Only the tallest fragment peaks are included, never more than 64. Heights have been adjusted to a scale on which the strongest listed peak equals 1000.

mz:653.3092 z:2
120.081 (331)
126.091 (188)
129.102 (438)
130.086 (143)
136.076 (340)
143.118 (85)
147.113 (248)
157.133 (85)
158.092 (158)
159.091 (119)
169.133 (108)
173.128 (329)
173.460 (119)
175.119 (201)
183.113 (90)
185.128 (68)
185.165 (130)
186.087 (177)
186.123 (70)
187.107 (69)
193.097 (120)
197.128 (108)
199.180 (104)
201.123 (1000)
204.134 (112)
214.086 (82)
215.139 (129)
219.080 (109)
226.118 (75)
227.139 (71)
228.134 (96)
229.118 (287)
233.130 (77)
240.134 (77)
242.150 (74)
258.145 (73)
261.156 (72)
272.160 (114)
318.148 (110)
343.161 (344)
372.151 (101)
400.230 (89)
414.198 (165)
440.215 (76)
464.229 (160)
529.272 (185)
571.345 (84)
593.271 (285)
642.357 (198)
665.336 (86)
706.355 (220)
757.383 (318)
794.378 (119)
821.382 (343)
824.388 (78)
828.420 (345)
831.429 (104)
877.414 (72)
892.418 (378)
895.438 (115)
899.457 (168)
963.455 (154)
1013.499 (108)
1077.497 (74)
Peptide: DLNAADIEAAM(+15.99)R - high, 99%
Elemental formula: C52H88N16O21S | Error: +0.6 ppm | Intensity explained: 49% | Backbone bonds with an ion: 8 of 11 | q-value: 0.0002 | Residues whose order the peaks leave open: D1-L2, A9-M11
Interpreted peaks: 158.092: y1-17; 175.119: y1; 201.123: a2; 229.118: b2; 343.161: b3; 372.151: int NAAD; 400.230: y4-64; 414.198: b4; 464.229: y4; 529.272: y5-64; 593.271: y5; 642.357: y6-64; 706.355: y6; 757.383: y7-64; 821.382: y7; 828.420: y8-64; 892.418: y8; 899.457: y9-64; 963.455: y9; 1013.499: y10-64; 1077.497: y10

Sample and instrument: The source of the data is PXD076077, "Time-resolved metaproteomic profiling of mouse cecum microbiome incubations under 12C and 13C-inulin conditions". Proteins were digested with trypsin. Data were collected with HCD fragmentation on Orbitrap Fusion.